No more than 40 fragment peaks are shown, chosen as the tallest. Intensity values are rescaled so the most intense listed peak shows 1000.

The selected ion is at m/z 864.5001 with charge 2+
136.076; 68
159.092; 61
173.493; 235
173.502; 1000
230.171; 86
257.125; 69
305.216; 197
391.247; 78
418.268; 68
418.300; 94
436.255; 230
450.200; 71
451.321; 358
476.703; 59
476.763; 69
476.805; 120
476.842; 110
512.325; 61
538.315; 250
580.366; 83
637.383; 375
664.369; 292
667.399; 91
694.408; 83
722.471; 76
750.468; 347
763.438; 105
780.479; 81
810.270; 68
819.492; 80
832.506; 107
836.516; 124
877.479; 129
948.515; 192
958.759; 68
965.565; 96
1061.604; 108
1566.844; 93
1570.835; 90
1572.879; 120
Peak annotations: tag ion 305.216, b(1) 436.255, y(1) 451.321, b(3) 664.369, y(3) 667.399, b(4) 763.438, y(4) 780.479, b(5) 877.479, b(6) 948.515, y(6) 965.565, b(7) 1061.604
Matches:
#1 [TMTpro]-MIDVNALTDK[TMTpro]	99%
PTMs: a TMTpro tag on the N-terminus and a TMTpro tag on K10 | Elemental formula: C63[13C]14H132N14[15N]4O23S | Theoretical neutral mass: 1726.9785 Da | Backbone bonds with an ion: 7 of 9 | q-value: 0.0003 | From protein: Xaa-Pro aminopeptidase 1 (Xpnpep1, Q6P1B1) | Measured neutral mass: 1726.986 Da | Residues whose order the peaks leave open: I2-D3, T8-D9

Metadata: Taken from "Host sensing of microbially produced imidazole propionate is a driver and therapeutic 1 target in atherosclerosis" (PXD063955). The sample analysed here came from Mus musculus. Proteolysis was carried out with trypsin. Instrument and fragmentation method: Orbitrap Fusion, HCD.